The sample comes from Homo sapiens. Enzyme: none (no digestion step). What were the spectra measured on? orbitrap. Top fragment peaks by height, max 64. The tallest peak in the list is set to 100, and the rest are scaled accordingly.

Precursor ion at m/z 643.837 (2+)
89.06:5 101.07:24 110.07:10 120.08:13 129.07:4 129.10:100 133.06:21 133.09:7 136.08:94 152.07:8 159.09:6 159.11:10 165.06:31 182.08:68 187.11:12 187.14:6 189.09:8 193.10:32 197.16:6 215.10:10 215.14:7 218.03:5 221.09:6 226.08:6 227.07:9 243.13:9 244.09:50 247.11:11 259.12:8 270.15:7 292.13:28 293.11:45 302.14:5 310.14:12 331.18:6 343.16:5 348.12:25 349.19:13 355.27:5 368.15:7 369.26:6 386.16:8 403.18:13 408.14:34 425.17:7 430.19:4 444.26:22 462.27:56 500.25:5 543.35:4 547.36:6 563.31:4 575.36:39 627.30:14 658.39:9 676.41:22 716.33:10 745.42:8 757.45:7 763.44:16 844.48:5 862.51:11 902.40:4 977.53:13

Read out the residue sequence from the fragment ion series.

The precursor, m/z 643.837 with charge state 2+, has neutral mass 1285.659 Da.

y ions read from the C-terminal end; the starting point is water plus a proton (19.018):
y1 182.08: +163.06 = Y
y2 310.14: +128.06 = Q
y3 425.17: +115.03 = D
Interval from the last y ion to the full peptide (MH+): 861.50 = a gap that this step does not resolve

For the b series, read from the N-terminus and start from a proton (1.007):
b2 221.09: +220.08 = a gap, perhaps G + Y
b3 349.19: +128.10 = K
b4 462.27: +113.08 = L/I
b5 575.36: +113.09 = L/I
b6 676.41: +101.05 = T
b7 763.44: +87.03 = S
b8 862.51: +99.07 = V
b9 977.53: +115.02 = D
The whole peptide (MH+ - H2O) lies 291.13 above the last b ion, matching a gap, perhaps Q + Y

Reading, N- to C-terminus: <220.08>KLLTSVDQY (unresolved stretches are given as masses). L = Leu or Ile.

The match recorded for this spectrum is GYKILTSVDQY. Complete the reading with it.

220.08 = GY (calculated 220.085)
Total: 1285.655 Da calculated, 1285.659 Da from the precursor.

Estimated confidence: 99%
Assigned peaks:
182.08,y1 +Y
310.14,y2 +Q
425.17,y3 +D
221.09,b2 +GY
349.19,b3 +K
462.27,b4 +I
575.36,b5 +L
676.41,b6 +T
763.44,b7 +S
862.51,b8 +V
977.53,b9 +D
292.13,y2-H2O
293.11,y2-NH3
408.14,y3-NH3
331.18,b3-H2O
444.26,b4-H2O
658.39,b6-H2O
745.42,b7-H2O
193.10,a2
547.36,a5
159.11,internal SV-CO
187.11,internal SV
187.14,internal LT-CO
189.09,internal TS
215.10,internal VD
215.14,internal LT
244.09,internal DQ
302.14,internal SVD
343.16,internal VDQ
355.27,internal KIL
403.18,internal TSVD
430.19,internal SVDQ
101.07,Q immonium
136.08,Y immonium